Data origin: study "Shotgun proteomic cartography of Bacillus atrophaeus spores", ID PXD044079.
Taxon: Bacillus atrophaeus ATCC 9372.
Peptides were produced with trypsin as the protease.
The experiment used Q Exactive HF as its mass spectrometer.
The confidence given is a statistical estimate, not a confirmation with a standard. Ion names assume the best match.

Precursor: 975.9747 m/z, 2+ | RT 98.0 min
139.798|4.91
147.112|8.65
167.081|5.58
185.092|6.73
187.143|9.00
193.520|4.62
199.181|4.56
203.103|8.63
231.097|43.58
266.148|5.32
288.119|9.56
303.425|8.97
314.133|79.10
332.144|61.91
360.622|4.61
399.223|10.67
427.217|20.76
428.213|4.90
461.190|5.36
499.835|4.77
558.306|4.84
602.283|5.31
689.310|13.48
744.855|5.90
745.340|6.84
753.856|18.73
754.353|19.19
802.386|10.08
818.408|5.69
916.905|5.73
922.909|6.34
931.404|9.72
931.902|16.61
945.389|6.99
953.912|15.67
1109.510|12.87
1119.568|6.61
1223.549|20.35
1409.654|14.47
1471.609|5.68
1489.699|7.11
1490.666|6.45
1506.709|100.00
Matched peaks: 1506.71 -> y13, 314.13 -> b3-H2O, 332.14 -> b3, 231.10 -> b2, 427.22 -> b4-H2O, 1223.55 -> y10, 754.35 -> y13(2+) isotope, 753.86 -> y13(2+), 1409.65 -> y12, 689.31 -> y5, 1109.51 -> y9, 399.22 -> int(TIPS), 802.39 -> y6, 147.11 -> y1, 203.10 -> a2, 745.34 -> y13-NH3(2+), 185.09 -> int(PS), 744.86 -> y13-H2O(2+), 167.08 -> int(PS-H2O), 602.28 -> y4
Proposed peptide: TETIPSVNGSYLSYYEK (prob. 99%)
Modified residues: none
Theoretical neutral mass: 1949.9258 Da
Backbone bonds with an ion: 10 of 16
Organism: Bacillus atrophaeus
Measured neutral mass: 1949.935 Da
Order not shown by the fragments: T1-E2, S6-V7, G9-Y11, Y14-E16